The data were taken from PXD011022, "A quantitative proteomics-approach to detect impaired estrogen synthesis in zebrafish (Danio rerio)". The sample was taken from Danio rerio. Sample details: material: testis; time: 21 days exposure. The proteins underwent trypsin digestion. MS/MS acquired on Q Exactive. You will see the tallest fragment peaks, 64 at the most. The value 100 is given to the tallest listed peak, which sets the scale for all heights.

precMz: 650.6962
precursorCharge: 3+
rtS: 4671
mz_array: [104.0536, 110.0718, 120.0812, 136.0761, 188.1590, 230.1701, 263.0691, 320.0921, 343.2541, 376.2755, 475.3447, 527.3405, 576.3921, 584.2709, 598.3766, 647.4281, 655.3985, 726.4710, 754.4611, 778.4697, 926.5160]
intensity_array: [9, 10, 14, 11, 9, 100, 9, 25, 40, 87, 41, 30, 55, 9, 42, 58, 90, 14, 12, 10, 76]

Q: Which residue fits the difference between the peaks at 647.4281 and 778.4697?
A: The step is 131.0416; methionine (M) has residue mass 131.0405 and matches it.

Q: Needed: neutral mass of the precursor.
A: 1949.067 Da, calculated as (m/z − 1.00728) × 3.

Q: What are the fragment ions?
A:
| m/z | ion |
|---|---|
| 376.2755 | y1+ +K(tmt) |
| 475.3447 | y2+ +V |
| 576.3921 | y3+ +T |
| 647.4281 | y4+ +A |
| 778.4697 | y5+ +M |
| 343.2541 | b1+ +(tmt)-L |
| 527.3405 | b3+ +PS |
| 598.3766 | b4+ +A |
| 655.3985 | b5+ +G |
| 754.4611 | b6+ +V |
| 926.5160 | b8+ +GD |
| 726.4710 | a6+ |
| 263.0691 | int. DM(ox) |
| 320.0921 | int. GDM(ox) |
| 104.0536 | M immonium |
| 230.1701 | intact tag |

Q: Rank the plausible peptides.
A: (tmt)-LPSAGVGDM(ox)VMATVK(tmt) (0.90) or (tmt)-LPSAGVGDMVM(ox)ATVK(tmt) (0.10)
The fragments leave the site open.